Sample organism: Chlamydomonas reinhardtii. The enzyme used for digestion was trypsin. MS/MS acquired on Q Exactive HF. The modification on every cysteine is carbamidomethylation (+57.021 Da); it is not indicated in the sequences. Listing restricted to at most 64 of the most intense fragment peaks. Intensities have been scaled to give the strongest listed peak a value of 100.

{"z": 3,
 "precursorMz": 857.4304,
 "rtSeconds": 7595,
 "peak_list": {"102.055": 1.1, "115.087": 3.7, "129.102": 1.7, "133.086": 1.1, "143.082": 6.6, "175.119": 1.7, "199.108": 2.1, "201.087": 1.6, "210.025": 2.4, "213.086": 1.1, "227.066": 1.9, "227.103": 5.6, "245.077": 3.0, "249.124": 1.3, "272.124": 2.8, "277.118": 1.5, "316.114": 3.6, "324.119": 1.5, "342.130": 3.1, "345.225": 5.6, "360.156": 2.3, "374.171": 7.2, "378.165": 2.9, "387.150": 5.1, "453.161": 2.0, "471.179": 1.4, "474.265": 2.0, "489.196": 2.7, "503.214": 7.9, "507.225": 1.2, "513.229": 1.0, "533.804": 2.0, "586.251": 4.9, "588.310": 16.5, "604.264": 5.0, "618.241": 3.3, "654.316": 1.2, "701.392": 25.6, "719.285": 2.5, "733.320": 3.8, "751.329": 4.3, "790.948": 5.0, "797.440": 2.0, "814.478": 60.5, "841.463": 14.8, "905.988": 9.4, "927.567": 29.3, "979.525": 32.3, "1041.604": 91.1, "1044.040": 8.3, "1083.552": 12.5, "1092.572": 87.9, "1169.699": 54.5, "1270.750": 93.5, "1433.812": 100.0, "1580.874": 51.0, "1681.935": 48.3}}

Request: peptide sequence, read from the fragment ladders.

Converting the precursor at m/z 857.4304 (3+) to neutral mass gives 2569.269 Da.

With water plus a proton (19.018) as the starting point, the y ladder from the C-terminus reads:
y1 175.119: +156.101 = R
y3 345.225: +170.106 = possibly A + V, or G + L/I
y4 474.265: +129.040 = E
y5 588.310: +114.045 = N
y6 701.392: +113.082 = L/I
y7 814.478: +113.086 = L/I
y8 927.567: +113.089 = L/I
y9 1041.604: +114.037 = N
y10 1169.699: +128.095 = K
y11 1270.750: +101.051 = T
y12 1433.812: +163.062 = Y
y13 1580.874: +147.062 = F
y14 1681.935: +101.061 = T
Subtracting the last y ion from MH+: 888.34 = a stretch of undetermined residues

We read the b series from the N-terminus, starting from a proton (1.007):
b2 143.082: +142.075 = a gap consistent with A + A
b3 272.124: +129.042 = E
b4 387.150: +115.026 = D

Between the cleavages of b 387.150 and y 1681.935, by the precursor mass: 502.20 = a stretch of undetermined residues

Together the steps give [gap 142.075]ED[gap 502.20]TFYTKNLLLNE[gap 170.106]R, with each open stretch written as its mass. L stands for leucine or isoleucine, which have the same mass.

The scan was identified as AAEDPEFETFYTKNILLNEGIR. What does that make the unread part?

142.075 = AA (calculated 142.074)
502.20 = PEFE (calculated 502.206)
170.106 = GI (calculated 170.106)
The peptide's calculated mass is 2569.270 Da.

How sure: 99%
What each peak is: 102.06 immonium E, 115.09 a2, 143.08 b2, 175.12 y1, 199.11 int PE-CO, 201.09 int AE, 213.09 int DP, 227.07 int ED-H2O, 227.10 int PE, 245.08 int ED, 249.12 int TF, 272.12 b3, 277.12 int EF, 316.11 int AED, 324.12 int EDP-H2O, 342.13 int EDP, 345.23 y3, 360.16 int FET-H2O, 374.17 int PEF, 378.17 int FET, 387.15 b4, 474.27 y4, 489.20 int DPEF, 503.21 int PEFE, 588.31 y5, 604.26 int PEFET, 701.39 y6, 751.33 int PEFETF, 790.95 y13²⁺, 814.48 y7, 841.46 y14²⁺, 905.99 y15²⁺, 927.57 y8, 979.53 y16²⁺, 1041.60 y9, 1044.04 y17²⁺, 1092.57 y18²⁺, 1169.70 y10, 1270.75 y11, 1433.81 y12, 1580.87 y13, 1681.94 y14